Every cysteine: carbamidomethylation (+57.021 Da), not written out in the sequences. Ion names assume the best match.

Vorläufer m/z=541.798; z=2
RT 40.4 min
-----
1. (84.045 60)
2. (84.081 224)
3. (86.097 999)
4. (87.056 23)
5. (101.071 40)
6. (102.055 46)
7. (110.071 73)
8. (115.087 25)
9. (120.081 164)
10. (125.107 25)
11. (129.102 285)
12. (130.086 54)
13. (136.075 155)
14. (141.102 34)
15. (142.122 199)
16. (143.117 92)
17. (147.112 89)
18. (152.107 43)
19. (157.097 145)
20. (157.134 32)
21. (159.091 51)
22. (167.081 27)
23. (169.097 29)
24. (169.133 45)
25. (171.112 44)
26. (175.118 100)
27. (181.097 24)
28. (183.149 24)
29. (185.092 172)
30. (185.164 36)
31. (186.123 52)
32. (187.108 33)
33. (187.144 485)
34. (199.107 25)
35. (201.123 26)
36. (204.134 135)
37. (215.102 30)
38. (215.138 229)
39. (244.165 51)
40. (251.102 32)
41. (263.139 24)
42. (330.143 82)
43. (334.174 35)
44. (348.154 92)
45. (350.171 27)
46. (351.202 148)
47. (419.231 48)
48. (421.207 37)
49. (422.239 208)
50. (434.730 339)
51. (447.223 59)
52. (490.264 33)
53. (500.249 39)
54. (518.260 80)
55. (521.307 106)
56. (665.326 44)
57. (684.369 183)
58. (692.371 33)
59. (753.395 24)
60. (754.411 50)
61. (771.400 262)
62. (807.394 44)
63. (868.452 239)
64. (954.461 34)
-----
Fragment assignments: 147.112: y1 +K, 204.134: y2 +G, 351.202: y3 +F, 422.239: y4 +A, 521.307: y5 +V, 684.369: y6 +Y, 771.400: y7 +S, 868.452: y8 +P, 434.730: y8++, 215.138: b2 +IT, 129.102: y1-H2O, 130.086: y1-NH3, 186.123: y2-H2O, 187.108: y2-NH3, 334.174: y3-NH3, 753.395: y7-H2O, 187.144: a2, 143.117: VA-CO internal, 157.097: PS-CO internal, 167.081: PS-H2O internal, 171.112: VA internal, 181.097: TP-H2O internal, 185.092: PS internal, 199.107: TP internal, 251.102: SY internal, 263.139: YV internal, 330.143: PSY-H2O internal, 348.154: PSY internal, 350.171: SYV internal, 421.207: SYVA internal, 447.223: PSYV internal, 518.260: PSYVA internal, 665.326: PSYVAF internal, 84.081: imm(K-NH3), 86.097: imm(L/I), 120.081: imm(F), 136.075: imm(Y)
Match: ITPSYVAFGK
Conf.: 0.99
PTMs: none | Elemental formula: C52H79N11O14 | Matched intensity: 81% | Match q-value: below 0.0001 | Observed mass: 1081.581 Da | Residues the ladder does not order: I1-T2

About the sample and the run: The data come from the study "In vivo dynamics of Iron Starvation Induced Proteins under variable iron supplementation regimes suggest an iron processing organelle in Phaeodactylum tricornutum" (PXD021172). Species sampled: Phaeodactylum tricornutum. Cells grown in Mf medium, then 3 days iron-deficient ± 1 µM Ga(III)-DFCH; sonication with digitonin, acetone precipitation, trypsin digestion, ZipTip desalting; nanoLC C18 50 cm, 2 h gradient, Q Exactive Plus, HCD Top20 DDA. Sample details: material: cells. Enzymatic digestion was performed using trypsin. Source instrument: Q Exactive Plus.